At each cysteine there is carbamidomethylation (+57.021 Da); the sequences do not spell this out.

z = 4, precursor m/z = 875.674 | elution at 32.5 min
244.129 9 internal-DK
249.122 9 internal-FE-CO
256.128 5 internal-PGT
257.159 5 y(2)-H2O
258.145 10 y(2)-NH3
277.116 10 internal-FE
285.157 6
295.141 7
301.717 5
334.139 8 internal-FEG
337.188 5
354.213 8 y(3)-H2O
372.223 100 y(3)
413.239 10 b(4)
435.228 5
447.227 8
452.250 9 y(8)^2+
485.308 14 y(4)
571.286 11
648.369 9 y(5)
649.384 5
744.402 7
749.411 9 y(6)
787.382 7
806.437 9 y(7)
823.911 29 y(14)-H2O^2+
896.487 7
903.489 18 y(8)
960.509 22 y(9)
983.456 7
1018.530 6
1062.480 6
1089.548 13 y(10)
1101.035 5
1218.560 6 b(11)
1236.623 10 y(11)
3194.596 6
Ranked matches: {"ALLDFEDKNGDKVM[+15.9949]AGDEWLFEGPGTYIPQK": "90%"}
Theoretical neutral mass: 3498.6653 Da
Matched intensity: 76%
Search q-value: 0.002
Protein: Major vault protein (Mvp, Q9EQK5)
Location: 125-155
Taxon: Mus musculus
Precursor neutral mass: 3498.667 Da
Stretches of unproven order: A1-D4, F5-D11, K12-L20, P29-K31

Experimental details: Taxon: Mus musculus. Sample conditions: strain: C2C12; material: differentiated myotubes, mitochondrial fraction; treatment: pulsed SILAC heavy arginine and lysine; time: 7 hours labelling. Enzyme: trypsin. Run on Q Exactive, fragmented with HCD.